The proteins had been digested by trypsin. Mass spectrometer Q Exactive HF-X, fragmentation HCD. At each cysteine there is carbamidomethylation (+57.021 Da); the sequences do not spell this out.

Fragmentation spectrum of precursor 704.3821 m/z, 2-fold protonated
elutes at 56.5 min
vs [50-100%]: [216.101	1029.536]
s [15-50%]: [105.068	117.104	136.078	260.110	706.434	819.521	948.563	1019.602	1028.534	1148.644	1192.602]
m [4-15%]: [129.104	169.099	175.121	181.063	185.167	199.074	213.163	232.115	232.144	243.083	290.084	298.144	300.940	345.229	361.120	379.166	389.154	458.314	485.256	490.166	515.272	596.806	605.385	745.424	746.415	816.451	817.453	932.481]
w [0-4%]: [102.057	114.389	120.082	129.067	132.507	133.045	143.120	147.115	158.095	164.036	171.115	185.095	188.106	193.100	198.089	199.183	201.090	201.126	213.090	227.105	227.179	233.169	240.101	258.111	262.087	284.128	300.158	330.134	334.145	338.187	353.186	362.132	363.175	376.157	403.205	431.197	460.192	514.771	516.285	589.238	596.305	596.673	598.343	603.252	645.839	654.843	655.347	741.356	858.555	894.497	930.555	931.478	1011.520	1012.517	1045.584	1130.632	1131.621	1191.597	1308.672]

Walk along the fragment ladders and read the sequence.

The precursor sits at m/z 704.3821 with charge 2+, so the neutral mass is 1406.750 Da.

y series, C-terminal residue first, counted from water plus a proton (19.018):
y1 175.121: +156.103 = R
y2 232.144: +57.023 = G
y3 345.229: +113.085 = L/I
y4 458.314: +113.085 = L/I
y5 605.385: +147.071 = F
y6 706.434: +101.049 = T
y7 819.521: +113.087 = L/I
y8 948.563: +129.042 = E
y9 1019.602: +71.039 = A
y10 1148.644: +129.042 = E
y11 1308.672: +160.028 = C(+57.02)
The gap from the last y ion to the whole peptide (MH+) is 99.08, which corresponds to V

b series, N-terminal residue first, counted from a proton (1.007):
b2 260.110: +259.103 = a mass that would fit C(+57.02) + V, or M + Q
b3 389.154: +129.044 = E
b4 460.192: +71.038 = A
b5 589.238: +129.046 = E

The assignment is VCEAELTFIIGR, and calculation gives its mass as 1406.723 Da. The mass differences alone cannot distinguish L from I.

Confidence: 99%
Annotation: 175.121 = y1 | 232.144 = y2 | 345.229 = y3 | 458.314 = y4 | 605.385 = y5 | 706.434 = y6 | 819.521 = y7 | 948.563 = y8 | 1019.602 = y9 | 1148.644 = y10 | 1308.672 = y11 | 654.843 = y11++ | 260.110 = b2 | 389.154 = b3 | 460.192 = b4 | 589.238 = b5 | 158.095 = y1-NH3 | 930.555 = y8-H2O | 1130.632 = y10-H2O | 1131.621 = y10-NH3 | 645.839 = y11-H2O++ | 232.115 = a2 | 330.134 = internal EAE | 361.120 = internal CEA | 490.166 = internal CEAE | 102.057 = imm. E | 120.082 = imm. F | 133.045 = imm. C(cam) | 655.347 = y11++ isotope
Likely co-fragmented peptide: SQYPDAFLFYR, 2+, precursor 703.85. Ions: 216.101 = b2 | 338.187 = y2 | 379.166 = b3 | 485.256 = y3 | 598.343 = y4 | 816.451 = y6 | 931.478 = y7 | 1028.534 = y8 | 1191.597 = y9